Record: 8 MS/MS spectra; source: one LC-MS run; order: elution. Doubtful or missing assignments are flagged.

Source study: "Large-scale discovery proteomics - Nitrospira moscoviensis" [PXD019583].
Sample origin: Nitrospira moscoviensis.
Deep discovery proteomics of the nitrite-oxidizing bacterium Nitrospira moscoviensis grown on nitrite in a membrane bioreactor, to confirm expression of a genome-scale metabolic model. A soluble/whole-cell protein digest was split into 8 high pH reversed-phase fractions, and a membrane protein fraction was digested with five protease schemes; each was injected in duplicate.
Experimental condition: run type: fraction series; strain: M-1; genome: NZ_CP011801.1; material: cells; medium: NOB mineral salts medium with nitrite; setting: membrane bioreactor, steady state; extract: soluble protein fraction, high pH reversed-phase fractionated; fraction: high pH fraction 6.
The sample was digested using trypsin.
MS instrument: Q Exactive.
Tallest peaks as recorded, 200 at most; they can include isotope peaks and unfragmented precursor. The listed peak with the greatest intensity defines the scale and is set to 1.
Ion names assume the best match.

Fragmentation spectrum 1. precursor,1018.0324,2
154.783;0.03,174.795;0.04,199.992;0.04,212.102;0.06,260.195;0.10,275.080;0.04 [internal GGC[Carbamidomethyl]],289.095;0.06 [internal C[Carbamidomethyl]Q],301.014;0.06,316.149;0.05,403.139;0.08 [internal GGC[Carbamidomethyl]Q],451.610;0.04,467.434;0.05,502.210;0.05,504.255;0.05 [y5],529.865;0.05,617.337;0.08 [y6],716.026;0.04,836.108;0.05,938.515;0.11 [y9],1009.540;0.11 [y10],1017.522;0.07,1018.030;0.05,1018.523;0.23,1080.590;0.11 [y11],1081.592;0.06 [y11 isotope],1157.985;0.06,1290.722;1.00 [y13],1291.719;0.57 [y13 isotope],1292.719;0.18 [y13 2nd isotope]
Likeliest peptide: LEGGC[Carbamidomethyl]QVPIAAHAILSGQGR picked at isotope +1
Match probability: 90%
Modified residues: carbamidomethylation on C5
Calculated monoisotopic mass: 2033.0476 Da
Share of listed intensity explained: 70%

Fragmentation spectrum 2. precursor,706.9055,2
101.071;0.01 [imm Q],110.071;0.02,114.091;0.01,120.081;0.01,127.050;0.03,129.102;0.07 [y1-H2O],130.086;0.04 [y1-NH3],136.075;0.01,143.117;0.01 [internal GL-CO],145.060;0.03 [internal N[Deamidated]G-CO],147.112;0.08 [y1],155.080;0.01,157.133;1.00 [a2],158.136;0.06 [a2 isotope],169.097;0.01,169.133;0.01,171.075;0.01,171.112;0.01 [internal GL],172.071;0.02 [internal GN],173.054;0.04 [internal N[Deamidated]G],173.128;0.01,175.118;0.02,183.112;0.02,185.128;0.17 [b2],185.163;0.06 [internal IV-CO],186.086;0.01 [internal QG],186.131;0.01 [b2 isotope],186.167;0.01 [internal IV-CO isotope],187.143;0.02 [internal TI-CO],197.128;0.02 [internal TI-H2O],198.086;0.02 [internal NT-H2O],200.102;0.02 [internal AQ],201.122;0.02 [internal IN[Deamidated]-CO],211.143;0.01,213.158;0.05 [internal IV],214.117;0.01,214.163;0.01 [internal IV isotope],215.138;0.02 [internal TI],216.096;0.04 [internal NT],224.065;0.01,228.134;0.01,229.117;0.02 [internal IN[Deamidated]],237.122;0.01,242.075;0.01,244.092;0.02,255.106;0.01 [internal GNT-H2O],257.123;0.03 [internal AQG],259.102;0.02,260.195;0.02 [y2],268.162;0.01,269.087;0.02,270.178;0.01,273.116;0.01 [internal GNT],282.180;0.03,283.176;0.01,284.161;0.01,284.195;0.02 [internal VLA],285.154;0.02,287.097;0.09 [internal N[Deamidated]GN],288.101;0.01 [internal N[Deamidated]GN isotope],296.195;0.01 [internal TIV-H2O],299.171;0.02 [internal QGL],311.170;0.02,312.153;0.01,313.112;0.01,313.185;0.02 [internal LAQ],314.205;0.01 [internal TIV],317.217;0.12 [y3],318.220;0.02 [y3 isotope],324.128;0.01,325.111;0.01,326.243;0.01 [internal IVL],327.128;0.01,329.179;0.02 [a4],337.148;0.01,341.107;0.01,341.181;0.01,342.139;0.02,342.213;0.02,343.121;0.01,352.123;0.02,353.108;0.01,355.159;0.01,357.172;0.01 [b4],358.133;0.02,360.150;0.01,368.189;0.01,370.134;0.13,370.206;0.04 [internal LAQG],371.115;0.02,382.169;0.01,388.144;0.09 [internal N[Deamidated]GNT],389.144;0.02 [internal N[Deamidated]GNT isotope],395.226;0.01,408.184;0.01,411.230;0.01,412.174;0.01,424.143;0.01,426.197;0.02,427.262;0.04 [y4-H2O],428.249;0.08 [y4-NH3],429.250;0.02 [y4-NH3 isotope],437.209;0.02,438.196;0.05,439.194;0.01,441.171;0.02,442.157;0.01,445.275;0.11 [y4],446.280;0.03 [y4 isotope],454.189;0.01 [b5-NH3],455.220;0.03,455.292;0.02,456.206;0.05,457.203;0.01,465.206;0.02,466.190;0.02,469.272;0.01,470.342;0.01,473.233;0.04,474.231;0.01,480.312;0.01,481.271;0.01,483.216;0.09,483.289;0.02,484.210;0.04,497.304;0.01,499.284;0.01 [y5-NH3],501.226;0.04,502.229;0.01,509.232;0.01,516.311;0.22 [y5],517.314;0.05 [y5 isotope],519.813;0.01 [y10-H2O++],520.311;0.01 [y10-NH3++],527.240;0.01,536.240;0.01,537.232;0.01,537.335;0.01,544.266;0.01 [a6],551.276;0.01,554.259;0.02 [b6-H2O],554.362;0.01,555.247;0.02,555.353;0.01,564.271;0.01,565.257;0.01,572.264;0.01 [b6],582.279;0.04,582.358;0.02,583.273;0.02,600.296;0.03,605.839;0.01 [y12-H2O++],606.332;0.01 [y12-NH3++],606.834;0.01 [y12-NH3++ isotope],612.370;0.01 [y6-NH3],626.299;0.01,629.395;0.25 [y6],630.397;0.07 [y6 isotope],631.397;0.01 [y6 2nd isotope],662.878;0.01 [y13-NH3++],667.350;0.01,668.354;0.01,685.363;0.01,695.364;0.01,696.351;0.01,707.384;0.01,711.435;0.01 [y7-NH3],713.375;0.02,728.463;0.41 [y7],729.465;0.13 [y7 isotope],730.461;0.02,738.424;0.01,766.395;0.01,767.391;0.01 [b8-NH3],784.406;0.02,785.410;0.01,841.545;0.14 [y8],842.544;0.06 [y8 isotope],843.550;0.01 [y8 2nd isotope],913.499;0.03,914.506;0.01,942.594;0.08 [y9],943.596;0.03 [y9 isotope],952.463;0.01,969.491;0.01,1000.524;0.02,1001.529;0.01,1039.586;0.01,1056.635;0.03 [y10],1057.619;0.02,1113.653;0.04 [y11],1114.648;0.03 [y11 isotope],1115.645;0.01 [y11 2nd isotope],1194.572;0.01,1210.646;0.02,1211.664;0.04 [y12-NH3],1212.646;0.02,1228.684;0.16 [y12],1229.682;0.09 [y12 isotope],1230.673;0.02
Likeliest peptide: AIN[Deamidated]GNTIVLAQGLK
Match probability: 95%
Modified residues: deamidation on N3
Calculated monoisotopic mass: 1411.8035 Da
Error: -5.0 ppm
Share of listed intensity explained: 71%

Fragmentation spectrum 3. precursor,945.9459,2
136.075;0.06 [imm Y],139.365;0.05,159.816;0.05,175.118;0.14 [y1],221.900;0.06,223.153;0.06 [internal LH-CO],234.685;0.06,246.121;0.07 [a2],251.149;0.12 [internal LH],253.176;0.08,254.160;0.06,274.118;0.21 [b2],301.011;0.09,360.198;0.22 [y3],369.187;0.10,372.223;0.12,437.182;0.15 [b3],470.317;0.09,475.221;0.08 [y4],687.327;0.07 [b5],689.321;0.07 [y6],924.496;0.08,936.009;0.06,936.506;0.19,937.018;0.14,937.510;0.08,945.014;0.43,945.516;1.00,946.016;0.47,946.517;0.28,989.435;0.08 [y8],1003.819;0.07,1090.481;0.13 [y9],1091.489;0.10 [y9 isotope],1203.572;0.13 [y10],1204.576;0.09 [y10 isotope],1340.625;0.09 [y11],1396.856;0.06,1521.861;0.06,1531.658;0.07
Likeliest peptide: SWYLHLTHYVDDQGR picked at isotope +1
Match probability: 99%
Modified residues: none
Calculated monoisotopic mass: 1888.8856 Da
Share of listed intensity explained: 33%

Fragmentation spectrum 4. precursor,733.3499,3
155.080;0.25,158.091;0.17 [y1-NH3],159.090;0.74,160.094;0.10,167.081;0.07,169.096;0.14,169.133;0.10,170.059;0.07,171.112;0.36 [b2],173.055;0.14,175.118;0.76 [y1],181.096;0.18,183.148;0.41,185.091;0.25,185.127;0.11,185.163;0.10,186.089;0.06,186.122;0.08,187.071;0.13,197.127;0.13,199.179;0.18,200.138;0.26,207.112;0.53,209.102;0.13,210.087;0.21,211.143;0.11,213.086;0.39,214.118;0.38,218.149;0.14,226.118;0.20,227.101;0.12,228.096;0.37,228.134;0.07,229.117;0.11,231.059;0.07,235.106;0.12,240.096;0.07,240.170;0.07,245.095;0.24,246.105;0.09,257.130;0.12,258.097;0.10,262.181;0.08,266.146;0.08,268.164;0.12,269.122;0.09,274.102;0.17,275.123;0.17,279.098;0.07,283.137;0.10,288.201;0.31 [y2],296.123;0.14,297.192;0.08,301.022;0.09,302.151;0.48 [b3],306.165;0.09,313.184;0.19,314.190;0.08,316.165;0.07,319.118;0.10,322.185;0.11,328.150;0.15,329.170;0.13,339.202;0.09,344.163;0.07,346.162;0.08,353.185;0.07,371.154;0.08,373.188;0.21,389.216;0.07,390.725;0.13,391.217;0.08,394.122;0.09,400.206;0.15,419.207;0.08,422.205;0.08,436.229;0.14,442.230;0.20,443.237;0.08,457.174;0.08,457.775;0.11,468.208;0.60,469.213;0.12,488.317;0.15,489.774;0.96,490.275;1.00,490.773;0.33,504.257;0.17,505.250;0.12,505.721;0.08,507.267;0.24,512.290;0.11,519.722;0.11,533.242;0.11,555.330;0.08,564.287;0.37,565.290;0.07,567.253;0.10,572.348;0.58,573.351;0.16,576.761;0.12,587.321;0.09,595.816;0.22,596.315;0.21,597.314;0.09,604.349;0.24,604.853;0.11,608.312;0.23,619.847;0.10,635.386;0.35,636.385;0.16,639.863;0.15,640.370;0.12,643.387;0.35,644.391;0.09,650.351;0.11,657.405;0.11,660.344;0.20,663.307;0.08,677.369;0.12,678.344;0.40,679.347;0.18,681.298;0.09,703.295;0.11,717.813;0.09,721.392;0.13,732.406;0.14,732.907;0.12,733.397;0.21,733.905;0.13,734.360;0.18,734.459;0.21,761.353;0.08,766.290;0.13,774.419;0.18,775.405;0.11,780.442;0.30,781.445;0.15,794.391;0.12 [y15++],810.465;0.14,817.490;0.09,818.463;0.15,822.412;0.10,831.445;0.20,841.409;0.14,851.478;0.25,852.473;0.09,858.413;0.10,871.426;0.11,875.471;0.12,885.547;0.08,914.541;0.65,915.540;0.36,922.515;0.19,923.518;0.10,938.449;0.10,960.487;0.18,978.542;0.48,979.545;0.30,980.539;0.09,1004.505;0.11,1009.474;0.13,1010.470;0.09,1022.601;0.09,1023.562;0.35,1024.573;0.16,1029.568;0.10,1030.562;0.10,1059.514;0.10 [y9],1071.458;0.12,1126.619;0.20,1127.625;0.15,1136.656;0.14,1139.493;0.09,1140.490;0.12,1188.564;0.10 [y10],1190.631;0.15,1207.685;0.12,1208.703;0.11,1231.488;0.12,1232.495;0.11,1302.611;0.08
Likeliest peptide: AVMFC[Carbamidomethyl]GGTALETSHFPSDLR picked at isotope +2
Match probability: 50%

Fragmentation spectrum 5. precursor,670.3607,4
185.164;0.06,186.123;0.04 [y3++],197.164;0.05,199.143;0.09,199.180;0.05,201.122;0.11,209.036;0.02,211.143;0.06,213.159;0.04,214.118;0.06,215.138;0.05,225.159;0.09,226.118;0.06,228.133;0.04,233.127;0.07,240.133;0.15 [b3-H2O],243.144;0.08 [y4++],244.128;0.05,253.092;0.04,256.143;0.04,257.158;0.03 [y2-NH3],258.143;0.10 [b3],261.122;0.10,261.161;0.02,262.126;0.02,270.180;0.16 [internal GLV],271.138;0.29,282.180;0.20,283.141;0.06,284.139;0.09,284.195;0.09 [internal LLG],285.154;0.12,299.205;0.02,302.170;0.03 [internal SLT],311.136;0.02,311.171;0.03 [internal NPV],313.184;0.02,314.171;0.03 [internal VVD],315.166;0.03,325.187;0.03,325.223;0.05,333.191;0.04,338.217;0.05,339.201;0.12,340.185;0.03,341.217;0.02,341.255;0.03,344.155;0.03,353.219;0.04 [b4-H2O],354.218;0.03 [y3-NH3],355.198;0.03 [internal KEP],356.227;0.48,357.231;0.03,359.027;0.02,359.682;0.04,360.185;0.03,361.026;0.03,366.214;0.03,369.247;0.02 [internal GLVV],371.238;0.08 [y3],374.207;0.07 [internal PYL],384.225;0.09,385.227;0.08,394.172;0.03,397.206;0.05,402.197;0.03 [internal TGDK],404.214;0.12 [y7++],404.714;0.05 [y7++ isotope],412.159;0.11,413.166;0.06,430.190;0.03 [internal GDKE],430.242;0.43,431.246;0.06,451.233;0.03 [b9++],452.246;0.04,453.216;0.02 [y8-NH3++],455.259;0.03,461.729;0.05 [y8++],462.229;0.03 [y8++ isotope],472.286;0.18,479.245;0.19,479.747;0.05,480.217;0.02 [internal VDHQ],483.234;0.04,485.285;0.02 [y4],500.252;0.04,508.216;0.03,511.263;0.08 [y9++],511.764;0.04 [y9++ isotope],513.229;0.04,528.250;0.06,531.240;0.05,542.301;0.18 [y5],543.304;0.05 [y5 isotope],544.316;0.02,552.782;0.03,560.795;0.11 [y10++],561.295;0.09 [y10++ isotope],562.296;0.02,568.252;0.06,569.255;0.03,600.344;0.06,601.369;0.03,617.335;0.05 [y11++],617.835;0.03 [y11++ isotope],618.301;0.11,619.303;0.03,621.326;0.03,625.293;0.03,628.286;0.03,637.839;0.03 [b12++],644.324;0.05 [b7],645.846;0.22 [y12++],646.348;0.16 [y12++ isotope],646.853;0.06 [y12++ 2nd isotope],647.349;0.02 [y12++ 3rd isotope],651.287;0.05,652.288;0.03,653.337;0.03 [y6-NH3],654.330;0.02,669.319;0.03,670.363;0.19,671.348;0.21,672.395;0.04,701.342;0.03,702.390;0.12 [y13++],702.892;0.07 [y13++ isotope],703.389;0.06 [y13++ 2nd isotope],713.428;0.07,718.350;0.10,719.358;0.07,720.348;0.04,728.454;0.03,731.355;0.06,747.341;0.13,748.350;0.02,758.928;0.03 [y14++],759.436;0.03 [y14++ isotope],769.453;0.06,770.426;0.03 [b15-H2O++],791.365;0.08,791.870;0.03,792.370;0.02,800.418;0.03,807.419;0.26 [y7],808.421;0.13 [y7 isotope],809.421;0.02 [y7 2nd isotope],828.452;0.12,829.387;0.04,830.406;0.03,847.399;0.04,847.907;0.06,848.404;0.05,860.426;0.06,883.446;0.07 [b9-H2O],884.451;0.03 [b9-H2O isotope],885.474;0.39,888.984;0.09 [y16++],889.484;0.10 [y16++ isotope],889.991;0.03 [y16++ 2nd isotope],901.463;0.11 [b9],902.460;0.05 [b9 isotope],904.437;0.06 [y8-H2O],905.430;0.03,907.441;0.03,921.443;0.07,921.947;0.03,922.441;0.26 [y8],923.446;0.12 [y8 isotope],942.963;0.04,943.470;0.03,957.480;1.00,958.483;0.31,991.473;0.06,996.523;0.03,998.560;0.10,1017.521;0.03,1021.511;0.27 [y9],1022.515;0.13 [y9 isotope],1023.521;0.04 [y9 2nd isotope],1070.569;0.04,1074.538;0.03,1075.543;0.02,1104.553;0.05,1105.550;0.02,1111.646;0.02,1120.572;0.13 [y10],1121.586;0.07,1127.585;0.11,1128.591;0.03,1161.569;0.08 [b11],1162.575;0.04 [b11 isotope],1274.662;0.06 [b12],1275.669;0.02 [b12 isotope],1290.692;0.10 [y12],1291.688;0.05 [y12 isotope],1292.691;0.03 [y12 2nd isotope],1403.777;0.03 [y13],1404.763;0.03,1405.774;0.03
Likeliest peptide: AVSLTGDKEPYLLGLVVDHQGNPVR picked at isotope +1
Match probability: 99%
Modified residues: none
Calculated monoisotopic mass: 2676.4235 Da
Share of listed intensity explained: 36%

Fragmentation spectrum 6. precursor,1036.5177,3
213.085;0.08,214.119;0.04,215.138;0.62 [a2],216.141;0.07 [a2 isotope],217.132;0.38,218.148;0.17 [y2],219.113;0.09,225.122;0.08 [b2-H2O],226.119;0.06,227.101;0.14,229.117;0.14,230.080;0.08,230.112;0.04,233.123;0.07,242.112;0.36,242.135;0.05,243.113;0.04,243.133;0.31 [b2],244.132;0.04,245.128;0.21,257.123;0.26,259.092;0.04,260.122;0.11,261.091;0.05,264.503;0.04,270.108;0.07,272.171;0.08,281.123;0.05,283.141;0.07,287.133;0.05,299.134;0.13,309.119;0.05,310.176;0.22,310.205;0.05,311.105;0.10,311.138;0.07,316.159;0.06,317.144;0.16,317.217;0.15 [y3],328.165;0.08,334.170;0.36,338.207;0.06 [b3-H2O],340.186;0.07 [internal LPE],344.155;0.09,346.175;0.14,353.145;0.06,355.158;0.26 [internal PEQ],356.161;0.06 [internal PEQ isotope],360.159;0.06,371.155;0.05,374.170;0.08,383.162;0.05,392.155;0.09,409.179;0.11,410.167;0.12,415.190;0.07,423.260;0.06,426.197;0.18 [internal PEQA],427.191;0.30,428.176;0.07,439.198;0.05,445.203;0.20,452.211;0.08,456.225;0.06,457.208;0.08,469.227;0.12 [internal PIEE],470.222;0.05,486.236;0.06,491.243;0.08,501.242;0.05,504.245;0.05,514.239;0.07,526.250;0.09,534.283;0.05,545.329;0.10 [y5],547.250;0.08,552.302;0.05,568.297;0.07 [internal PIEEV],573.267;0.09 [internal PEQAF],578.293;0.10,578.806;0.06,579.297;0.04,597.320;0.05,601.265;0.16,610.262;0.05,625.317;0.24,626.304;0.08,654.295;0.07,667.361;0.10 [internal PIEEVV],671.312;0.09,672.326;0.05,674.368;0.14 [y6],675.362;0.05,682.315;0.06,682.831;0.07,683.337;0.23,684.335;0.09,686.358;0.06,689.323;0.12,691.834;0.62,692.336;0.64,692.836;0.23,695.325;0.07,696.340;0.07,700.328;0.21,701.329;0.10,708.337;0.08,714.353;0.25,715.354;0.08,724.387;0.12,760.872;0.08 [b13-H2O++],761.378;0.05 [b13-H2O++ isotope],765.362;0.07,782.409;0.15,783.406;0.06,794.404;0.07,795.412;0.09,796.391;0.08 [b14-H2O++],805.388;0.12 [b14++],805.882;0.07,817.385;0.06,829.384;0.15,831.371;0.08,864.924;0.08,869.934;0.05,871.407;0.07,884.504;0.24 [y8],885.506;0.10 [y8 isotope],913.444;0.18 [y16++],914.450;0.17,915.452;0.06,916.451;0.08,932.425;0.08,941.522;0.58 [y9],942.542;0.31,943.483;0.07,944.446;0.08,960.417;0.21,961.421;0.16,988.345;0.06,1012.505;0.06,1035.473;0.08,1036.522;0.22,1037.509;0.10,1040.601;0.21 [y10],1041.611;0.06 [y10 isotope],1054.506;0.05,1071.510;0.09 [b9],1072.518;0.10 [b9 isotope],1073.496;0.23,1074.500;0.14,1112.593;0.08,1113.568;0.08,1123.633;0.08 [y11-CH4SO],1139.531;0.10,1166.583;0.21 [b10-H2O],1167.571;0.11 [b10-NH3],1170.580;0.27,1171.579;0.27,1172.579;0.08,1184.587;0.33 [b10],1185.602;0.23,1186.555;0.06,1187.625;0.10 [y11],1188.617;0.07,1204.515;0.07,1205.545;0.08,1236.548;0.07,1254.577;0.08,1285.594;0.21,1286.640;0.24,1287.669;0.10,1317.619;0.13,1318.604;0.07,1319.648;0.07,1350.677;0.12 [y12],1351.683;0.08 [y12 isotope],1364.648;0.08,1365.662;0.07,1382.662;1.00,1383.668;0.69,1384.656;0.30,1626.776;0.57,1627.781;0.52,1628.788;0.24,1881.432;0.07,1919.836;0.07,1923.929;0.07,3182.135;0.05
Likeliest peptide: EILDGKYDHLPEQAFYM[Oxidation]VGPIEEVVAK picked at isotope +1
Match probability: 99%
Modified residues: oxidation on M17
Calculated monoisotopic mass: 3105.5369 Da
Share of listed intensity explained: 22%

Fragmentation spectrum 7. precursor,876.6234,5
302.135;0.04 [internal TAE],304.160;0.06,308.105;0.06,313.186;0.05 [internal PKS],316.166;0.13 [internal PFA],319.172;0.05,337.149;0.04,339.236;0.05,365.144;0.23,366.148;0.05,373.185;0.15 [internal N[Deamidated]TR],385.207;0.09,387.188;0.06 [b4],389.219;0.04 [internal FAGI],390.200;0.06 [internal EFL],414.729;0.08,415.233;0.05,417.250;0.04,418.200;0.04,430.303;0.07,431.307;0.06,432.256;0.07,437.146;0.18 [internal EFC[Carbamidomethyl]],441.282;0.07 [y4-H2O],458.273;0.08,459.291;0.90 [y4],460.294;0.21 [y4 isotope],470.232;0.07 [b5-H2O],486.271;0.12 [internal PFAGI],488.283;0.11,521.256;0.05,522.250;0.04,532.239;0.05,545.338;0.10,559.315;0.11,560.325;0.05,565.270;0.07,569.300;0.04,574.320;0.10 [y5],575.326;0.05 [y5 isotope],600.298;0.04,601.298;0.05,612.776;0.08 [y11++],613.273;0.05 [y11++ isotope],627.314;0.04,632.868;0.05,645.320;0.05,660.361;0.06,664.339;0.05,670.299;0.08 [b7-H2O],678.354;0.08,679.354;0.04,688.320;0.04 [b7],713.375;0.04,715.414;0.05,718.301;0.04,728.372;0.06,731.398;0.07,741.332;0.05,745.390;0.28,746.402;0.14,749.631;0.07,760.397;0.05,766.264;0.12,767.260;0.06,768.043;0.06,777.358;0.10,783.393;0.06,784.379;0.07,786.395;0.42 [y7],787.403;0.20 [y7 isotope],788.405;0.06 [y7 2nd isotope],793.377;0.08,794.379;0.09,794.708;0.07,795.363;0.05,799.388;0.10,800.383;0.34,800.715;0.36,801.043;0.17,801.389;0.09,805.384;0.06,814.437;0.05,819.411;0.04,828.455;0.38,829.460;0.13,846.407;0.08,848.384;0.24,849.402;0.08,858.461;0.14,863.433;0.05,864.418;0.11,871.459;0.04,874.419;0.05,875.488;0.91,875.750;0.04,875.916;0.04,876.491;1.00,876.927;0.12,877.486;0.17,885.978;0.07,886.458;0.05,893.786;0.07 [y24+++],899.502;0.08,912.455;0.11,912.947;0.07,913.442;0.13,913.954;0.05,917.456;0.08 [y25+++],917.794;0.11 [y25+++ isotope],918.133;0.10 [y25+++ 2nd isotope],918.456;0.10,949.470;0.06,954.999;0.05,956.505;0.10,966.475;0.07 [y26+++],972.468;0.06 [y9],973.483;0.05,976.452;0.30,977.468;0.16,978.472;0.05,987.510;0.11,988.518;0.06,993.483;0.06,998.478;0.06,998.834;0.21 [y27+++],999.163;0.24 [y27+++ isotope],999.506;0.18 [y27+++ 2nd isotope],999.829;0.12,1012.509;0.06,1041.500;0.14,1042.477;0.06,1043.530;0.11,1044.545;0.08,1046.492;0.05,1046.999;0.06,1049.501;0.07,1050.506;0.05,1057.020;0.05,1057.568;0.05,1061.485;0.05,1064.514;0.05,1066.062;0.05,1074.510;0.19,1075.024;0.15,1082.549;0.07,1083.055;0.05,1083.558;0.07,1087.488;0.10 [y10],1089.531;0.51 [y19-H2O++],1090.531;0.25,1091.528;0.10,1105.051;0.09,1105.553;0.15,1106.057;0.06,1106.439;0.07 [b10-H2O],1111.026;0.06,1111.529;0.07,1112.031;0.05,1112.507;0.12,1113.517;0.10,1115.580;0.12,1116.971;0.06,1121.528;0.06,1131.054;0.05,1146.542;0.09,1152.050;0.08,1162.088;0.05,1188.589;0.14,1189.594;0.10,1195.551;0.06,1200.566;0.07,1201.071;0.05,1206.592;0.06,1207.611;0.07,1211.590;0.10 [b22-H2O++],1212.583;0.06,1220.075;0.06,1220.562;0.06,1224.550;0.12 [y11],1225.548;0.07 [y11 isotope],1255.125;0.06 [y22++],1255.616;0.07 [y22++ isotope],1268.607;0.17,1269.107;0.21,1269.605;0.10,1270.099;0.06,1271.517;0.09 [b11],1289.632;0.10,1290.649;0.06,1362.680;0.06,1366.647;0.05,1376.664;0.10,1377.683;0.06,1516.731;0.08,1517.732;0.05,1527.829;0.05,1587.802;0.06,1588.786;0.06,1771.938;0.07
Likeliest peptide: GTEVTAEFC[Carbamidomethyl]EFLPFAGIVVN[Deamidated]TRPFKVENHDADPDDPKSK picked at isotope +1
Match probability: 35%
Lower-ranked matches: GTEVTAEFC[Carbamidomethyl]EFLPFAGIVVNTRPFKVEN[Deamidated]HDADPDDPKSK picked at isotope +1, 30%; GTEVTAEFC[Carbamidomethyl]EFLPFAGIVVNTRPFKVENHDADPDDPKSK picked at isotope +2, 25%
The extra dalton could be deamidation or an isotope peak.

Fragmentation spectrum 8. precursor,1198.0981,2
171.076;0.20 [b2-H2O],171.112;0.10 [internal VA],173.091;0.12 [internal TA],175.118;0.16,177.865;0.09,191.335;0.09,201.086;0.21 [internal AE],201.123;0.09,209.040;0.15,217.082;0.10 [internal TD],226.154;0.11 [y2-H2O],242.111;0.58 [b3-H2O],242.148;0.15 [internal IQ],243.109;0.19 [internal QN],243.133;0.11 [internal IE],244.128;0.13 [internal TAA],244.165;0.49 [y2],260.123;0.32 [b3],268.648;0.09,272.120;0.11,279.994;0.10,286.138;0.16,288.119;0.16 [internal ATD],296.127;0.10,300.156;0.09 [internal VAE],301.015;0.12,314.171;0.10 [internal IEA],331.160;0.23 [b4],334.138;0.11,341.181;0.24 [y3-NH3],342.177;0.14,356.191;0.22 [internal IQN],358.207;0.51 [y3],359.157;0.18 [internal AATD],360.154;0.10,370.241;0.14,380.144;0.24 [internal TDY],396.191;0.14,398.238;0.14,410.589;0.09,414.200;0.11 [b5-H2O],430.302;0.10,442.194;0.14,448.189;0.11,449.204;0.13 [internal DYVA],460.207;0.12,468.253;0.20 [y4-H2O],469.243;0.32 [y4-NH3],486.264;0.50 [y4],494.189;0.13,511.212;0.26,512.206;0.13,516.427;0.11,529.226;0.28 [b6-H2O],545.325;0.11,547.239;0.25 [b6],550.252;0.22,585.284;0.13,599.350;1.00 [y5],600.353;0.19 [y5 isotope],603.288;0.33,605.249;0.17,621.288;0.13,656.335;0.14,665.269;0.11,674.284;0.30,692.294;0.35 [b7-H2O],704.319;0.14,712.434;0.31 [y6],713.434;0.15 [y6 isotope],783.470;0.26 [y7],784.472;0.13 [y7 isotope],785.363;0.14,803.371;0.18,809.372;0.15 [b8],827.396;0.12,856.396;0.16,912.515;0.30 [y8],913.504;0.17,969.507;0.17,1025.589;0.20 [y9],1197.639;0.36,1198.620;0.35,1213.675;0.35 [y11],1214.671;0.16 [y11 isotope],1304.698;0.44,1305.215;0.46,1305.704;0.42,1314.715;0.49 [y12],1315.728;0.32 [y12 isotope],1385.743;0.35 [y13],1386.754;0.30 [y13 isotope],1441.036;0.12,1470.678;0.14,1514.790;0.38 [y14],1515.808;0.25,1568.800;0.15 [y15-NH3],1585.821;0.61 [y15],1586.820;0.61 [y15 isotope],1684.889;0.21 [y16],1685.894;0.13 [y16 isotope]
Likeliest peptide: STAATDYVAEATSTIEAIIQNPK picked at isotope +1
Match probability: 99%
Modified residues: none
Calculated monoisotopic mass: 2393.1962 Da
Share of listed intensity explained: 62%